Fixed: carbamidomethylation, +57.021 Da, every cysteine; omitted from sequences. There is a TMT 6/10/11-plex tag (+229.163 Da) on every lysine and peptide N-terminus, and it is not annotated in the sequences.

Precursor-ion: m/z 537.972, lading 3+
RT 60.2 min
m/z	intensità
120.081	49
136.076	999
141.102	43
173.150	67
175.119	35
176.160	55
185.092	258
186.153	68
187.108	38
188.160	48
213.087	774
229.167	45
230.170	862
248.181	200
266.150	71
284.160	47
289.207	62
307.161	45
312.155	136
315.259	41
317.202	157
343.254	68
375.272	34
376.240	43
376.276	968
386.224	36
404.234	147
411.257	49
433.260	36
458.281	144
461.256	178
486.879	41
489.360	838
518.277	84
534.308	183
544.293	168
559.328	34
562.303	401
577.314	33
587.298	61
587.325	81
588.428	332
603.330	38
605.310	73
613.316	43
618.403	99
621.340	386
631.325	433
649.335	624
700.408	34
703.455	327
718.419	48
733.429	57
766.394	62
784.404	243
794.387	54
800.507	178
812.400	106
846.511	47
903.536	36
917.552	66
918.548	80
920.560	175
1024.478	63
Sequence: SSGTSYPDVLK (prob. 99%)
Modified residues: only the fixed ones | Molecular formula: C66[13C]8H120N14[15N]2O23 | Intensity explained: 79% | Cleavages seen: 10 of 10 | Source protein: Serine protease 1 (PRSS1, P00760) | Residues: 149-159 | Observed mass: 1610.894 Da | Residues whose order the peaks leave open: none
Explained peaks: y1 = 376.276 | y2 = 489.360 | y3 = 588.428 | y4 = 703.455 | y5 = 800.507 | b1 = 317.202 | b2 = 404.234 | b3 = 461.256 | b4 = 562.303 | b5 = 649.335 | b6 = 812.400 | b8 = 1024.478 | b2-H2O = 386.224 | b4-H2O = 544.293 | b5-H2O = 631.325 | b6-H2O = 794.387 | a1 = 289.207 | a2 = 376.240 | a3 = 433.260 | a4 = 534.308 | a5 = 621.340 | a6 = 784.404 | int(PD-CO) = 185.092 | int(PD) = 213.087 | int(PDV) = 312.155 | Y immonium = 136.076 | cleaved tag = 230.170

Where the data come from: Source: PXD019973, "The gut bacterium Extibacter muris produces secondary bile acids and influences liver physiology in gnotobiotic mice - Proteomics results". Organism of origin: Mus musculus. Experimental condition: material: liver. The sample was digested using trypsin. MS instrument: Q Exactive HF.